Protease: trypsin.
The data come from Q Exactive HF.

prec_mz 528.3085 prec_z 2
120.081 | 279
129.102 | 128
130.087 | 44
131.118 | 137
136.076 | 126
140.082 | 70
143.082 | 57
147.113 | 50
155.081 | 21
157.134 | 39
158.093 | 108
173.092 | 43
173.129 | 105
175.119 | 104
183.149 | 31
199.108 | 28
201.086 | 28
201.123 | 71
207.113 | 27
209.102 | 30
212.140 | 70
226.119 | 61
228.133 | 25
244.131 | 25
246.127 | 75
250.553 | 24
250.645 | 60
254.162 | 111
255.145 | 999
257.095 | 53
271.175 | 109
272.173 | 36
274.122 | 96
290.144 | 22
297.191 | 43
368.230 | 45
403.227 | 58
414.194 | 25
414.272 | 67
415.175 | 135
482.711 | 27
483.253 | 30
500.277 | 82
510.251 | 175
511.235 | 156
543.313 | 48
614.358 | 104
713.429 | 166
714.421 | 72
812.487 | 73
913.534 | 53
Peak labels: no assignments
Leading candidate: not identified
Precursor neutral mass: 1054.602 Da